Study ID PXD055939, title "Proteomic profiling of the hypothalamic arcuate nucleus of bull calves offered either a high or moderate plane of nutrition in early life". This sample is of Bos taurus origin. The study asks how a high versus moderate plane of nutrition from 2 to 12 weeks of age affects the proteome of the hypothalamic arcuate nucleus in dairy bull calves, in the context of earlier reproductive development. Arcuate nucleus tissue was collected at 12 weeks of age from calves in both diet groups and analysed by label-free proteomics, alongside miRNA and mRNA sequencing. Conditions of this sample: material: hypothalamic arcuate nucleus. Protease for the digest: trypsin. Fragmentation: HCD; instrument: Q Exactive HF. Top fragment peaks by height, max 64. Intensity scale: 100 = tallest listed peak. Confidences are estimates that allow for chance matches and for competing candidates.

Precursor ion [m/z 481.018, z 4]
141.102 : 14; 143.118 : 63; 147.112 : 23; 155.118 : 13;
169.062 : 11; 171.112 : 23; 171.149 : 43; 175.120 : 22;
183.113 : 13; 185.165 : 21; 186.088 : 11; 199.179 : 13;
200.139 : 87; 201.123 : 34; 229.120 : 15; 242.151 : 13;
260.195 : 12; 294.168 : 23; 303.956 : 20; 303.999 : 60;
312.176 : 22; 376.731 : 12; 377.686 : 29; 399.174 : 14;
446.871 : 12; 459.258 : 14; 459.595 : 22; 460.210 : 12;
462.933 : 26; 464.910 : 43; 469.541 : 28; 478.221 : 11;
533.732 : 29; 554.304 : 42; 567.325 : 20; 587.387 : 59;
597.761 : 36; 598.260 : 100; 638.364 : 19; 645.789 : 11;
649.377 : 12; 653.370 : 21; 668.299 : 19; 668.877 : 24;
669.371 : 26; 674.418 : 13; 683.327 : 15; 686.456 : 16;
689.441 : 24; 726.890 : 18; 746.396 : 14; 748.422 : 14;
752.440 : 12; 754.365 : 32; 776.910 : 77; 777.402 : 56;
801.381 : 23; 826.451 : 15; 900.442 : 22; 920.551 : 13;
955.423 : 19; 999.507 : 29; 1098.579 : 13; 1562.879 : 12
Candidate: GLVVTDLRAEDVVLEHR
Probability correct: 99%
Modifications: none | Chemical formula: C83H141N25O27 | Monoisotopic mass: 1920.0429 Da | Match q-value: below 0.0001
Interpreted peaks: 143.12 a2, 171.11 b2, 175.12 y1, 294.17 y2-H2O, 312.18 y2, 376.73 y6(2+), 554.30 y4, 653.37 y5, 668.88 y11(2+), 752.44 y6, 776.91 y13(2+), 826.45 y14(2+)